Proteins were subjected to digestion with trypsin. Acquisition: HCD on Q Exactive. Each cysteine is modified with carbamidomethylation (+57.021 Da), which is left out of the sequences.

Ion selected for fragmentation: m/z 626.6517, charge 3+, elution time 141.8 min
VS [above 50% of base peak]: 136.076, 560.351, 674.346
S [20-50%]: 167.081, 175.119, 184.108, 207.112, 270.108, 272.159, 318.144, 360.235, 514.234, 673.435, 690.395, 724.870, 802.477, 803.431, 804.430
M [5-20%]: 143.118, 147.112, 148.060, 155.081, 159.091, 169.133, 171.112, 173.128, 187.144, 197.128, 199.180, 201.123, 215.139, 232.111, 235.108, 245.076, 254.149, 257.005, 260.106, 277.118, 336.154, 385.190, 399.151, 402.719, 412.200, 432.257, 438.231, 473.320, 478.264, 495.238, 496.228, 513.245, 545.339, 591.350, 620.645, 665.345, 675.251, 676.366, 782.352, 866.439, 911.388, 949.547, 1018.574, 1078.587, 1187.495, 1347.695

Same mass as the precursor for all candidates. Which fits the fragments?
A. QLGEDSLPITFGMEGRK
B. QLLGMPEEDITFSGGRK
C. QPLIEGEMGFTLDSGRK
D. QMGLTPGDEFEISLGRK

Answer: D

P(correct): 0.99
Explained peaks: 143.118 is internal-GL-CO, 147.112 is y1, 155.081 is internal-PG, 171.112 is internal-GL, 173.128 is internal-IS-CO, 187.144 is internal-LT-CO, 197.128 is internal-LT-H2O, 201.123 is internal-IS, 215.139 is internal-LT, 232.111 is a2, 245.076 is internal-DE, 254.149 is internal-GLT-H2O, 260.106 is b2, 270.108 is internal-PGD, 272.159 is internal-GLT, 277.118 is internal-EF, 360.235 is y3, 399.151 is internal-PGDE, 412.200 is b4-H2O, 473.320 is y4, 513.245 is b5-H2O, 514.234 is b5-NH3, 560.351 is y5, 620.645 is p-H2O+++, 665.345 is y12-H2O++, 673.435 is y6, 674.346 is y12++, 724.870 is y13++, 782.352 is b8-H2O, 802.477 is y7, 911.388 is b9-H2O, 949.547 is y8, 1078.587 is y9, 1187.495 is b11-H2O, 1347.695 is y12